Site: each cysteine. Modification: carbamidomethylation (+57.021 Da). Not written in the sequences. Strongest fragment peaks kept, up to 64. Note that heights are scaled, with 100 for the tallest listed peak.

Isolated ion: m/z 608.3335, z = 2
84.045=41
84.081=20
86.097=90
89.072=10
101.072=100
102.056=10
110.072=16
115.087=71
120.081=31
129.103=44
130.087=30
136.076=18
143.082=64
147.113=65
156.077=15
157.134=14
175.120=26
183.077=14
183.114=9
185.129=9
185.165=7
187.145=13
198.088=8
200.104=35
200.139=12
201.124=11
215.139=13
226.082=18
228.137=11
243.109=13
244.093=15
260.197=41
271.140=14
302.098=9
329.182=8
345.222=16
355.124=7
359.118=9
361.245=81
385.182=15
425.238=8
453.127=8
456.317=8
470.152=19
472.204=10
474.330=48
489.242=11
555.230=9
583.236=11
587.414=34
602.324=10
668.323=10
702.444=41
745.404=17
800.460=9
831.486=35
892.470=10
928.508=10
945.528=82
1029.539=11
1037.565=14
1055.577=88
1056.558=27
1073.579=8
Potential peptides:
* AAQNEDILTLK, 99%
Chemical formula: C52H90N14O19
Precursor mass error: +1.5 ppm
Explained intensity: 75%
Cleavages seen: 9 of 10
Protein match: DNA sliding clamp PCNA (SMACR_04881, A0A8S8ZZH9)
Protein's organism: Sordaria macrospora
Observed mass: 1214.652 Da
Residues the ladder does not order: none
Matched peaks: imm(E-H2O) 84.045, imm(K-NH3) 84.081, imm(L/I) 86.097, imm(Q) 101.072, imm(E) 102.056, a2 115.087, y1-H2O 129.103, y1-NH3 130.087, b2 143.082, y1 147.113, internal LT-CO 187.145, internal AQ 200.104, internal LT 215.139, internal NE-H2O 226.082, internal QN 243.109, internal NE 244.093, y2 260.197, b3 271.140, internal NED 359.118, y3 361.245, b4 385.182, y4-H2O 456.317, internal NEDI 472.204, y4 474.330, y5 587.414, y6 702.444, y7 831.486, y8-NH3 928.508, y8 945.528, y9-H2O 1055.577, y9-NH3 1056.558, y9 1073.579

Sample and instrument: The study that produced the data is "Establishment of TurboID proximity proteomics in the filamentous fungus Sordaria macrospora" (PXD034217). In terms of species, the sample is from Sordaria macrospora. Sample conditions: material: mycelium; medium: Sordaria Westergaard's medium with 50 nM biotin and 40 mg/L arginine; time: 4 days growth; treatment: biotin boost 10 µM, 30 min; extract: biotin affinity purification (Strep-Tactin). The digesting enzyme was trypsin. The spectra were recorded on Q Exactive HF. Where isotope peaks gave a fragment's charge, it was converted to its singly charged m/z.